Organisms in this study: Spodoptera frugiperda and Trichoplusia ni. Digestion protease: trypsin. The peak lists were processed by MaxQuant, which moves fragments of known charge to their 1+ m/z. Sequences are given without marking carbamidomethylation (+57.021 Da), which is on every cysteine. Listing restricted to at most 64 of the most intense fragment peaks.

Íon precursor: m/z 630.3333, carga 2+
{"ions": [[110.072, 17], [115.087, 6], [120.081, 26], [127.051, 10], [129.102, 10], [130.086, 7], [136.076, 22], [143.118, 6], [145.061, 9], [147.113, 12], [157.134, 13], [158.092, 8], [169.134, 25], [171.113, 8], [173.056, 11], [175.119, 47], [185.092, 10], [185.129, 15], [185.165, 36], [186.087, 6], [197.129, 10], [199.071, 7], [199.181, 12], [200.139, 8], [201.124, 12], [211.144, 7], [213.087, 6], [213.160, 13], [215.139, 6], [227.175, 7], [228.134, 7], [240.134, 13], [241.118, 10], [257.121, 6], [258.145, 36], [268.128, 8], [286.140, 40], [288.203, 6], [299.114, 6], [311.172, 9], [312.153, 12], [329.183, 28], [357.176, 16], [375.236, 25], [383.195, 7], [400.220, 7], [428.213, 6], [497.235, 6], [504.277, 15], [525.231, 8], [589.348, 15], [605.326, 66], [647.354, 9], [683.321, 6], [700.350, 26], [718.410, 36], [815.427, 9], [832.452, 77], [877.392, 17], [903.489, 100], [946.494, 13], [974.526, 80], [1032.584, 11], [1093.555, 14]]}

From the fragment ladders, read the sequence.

The precursor ion at m/z 630.3333 carries charge 2+, so its neutral mass is 1258.652 Da.

y fragments, read from the C-terminus, starting with one water and one proton (19.018):
y1 175.119: +156.101 = R
y2 288.203: +113.084 = L/I
y3 375.236: +87.033 = S
y4 504.277: +129.041 = E
y5 605.326: +101.049 = T
y6 718.410: +113.084 = L/I
y7 832.452: +114.042 = N
y8 903.489: +71.037 = A
y9 974.526: +71.037 = A
MH+ - last y ion: 285.13 = a gap that may be E + R, or V + W (this step gives no order)

b series, N-terminal end first, starting from the mass of a proton (1.007):
b2 173.056: +172.049 = a gap that may be D + G (this step gives no order)
b3 286.140: +113.084 = L/I
b4 357.176: +71.036 = A
b5 428.213: +71.037 = A

From these steps alone: (172.049 Da)LAANLTESLR. Read L as L or I.

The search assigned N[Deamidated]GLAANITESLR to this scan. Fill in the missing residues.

The gap of 172.049 is N[Deamidated]G, calculated 172.048.
Peptide mass: 1258.652 Da (calculated).

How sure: firm, 98%
Assigned peaks: 175.12 y1, 288.20 y2, 375.24 y3, 504.28 y4, 605.33 y5, 718.41 y6, 832.45 y7, 903.49 y8, 974.53 y9, 173.06 b2, 286.14 b3, 357.18 b4, 428.21 b5, 158.09 y1-17, 815.43 y7-17, 268.13 b3-18, 525.23 b6-17, 145.06 a2, 258.15 a3, 329.18 a4, 400.22 a5, 143.12 int(GL-28), 157.13 int(LA-28), 171.11 int(GL), 185.13 int(LA), 186.09 int(AN), 197.13 int(IT-18), 200.14 int(NI-28), 201.12 int(SL), 215.14 int(IT), 228.13 int(NI)